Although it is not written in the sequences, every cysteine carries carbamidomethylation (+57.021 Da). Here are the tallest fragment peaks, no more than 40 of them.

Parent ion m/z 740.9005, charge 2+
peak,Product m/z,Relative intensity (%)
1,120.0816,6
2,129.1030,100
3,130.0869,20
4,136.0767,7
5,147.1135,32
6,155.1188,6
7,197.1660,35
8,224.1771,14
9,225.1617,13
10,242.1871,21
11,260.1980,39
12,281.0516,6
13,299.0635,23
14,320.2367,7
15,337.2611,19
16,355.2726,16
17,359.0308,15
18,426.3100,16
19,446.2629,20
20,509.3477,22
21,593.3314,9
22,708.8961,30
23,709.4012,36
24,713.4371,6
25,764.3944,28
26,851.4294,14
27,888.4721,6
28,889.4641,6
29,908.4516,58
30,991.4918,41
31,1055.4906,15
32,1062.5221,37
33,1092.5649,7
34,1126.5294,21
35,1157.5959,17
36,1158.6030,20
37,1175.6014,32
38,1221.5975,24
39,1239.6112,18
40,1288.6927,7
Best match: KLLAM(+15.99)GSGNFGEIK (prob. 99%)
Elemental formula: C65H109N17O20S | Calculated monoisotopic mass: 1479.7756 Da | Intensity explained: 84% | Taxon: Homo sapiens | Order not fixed by the main ion series: K1-L2, G8-N9
Matched peaks: 120.0816 -> immonium F, 129.1030 -> y1-H2O, 130.0869 -> y1-NH3, 147.1135 -> y1, 224.1771 -> b2-H2O, 225.1617 -> b2-NH3, 242.1871 -> b2, 260.1980 -> y2, 337.2611 -> b3-H2O, 355.2726 -> b3, 426.3100 -> b4, 446.2629 -> y4, 509.3477 -> b5-CH4SO, 593.3314 -> y5, 708.8961 -> prec-CH4SO^2+, 709.4012 -> prec-CH4SO^2+ M+1, 764.3944 -> y7, 851.4294 -> y8, 888.4721 -> b9, 908.4516 -> y9, 991.4918 -> y10-CH4SO, 1055.4906 -> y10, 1062.5221 -> y11-CH4SO, 1092.5649 -> b11, 1126.5294 -> y11, 1157.5959 -> b12-CH4SO, 1158.6030 -> b12-CH4SO M+1, 1221.5975 -> b12, 1239.6112 -> y12, 1288.6927 -> y13-CH4SO

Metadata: Source species: Homo sapiens. These are HCD spectra.